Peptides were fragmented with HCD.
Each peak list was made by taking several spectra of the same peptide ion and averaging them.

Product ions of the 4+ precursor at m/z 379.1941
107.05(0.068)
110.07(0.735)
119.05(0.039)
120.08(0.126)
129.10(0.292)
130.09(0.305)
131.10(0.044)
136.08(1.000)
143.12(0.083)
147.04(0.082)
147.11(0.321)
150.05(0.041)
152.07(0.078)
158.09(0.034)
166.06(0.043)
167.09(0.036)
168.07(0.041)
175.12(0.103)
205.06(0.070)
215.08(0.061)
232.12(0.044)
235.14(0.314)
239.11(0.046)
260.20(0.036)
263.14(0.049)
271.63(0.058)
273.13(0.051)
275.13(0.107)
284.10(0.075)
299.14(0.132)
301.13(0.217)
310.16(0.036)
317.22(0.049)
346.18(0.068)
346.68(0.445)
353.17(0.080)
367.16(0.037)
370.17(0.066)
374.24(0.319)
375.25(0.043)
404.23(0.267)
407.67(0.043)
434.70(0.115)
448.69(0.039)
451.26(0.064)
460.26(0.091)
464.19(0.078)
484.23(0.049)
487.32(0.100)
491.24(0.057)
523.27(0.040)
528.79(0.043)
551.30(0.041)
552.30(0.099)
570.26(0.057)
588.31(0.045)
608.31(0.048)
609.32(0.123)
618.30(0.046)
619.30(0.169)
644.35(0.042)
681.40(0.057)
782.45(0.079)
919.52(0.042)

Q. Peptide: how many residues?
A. Number of residues: 13.

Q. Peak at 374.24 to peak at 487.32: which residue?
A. The spacing comes out at 113.08. That corresponds to leucine or isoleucine (L/I), residue mass 113.08.

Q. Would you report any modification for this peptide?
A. Yes, the peptide is modified: dioxidation on Y2.

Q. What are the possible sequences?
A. VY(+31.99)YHHTGHIGGIK
ID confidence: 0.99

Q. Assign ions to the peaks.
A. 147.11 (y1+) | 260.20 (y2+) | 317.22 (y3+) | 374.24 (y4+) | 487.32 (y5+) | 681.40 (y7+) | 782.45 (y8+) | 919.52 (y9+) | 460.26 (y9++) | 528.79 (y10++) | 129.10 (y1-H2O+) | 130.09 (y1-NH3+) | 451.26 (y9-H2O++) | 239.11 (HT internal) | 273.13 (YH-CO internal) | 275.13 (HH internal) | 301.13 (YH internal) | 110.07 (H immonium) | 136.08 (Y immonium)

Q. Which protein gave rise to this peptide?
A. Large ribosomal subunit protein uL13 (rplM, P0AA10), residues 73 to 85.

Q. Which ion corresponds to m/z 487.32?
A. m/z 487.32 is identified as y5+, representing the last 5 residues (IGGIK), charge 1+.

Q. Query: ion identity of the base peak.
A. What appears at m/z 136.08 is Y immonium, namely the immonium ion of tyrosine.

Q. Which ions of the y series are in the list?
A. y1, y2, y3, y4, y5, y7, y8, y9 and y10.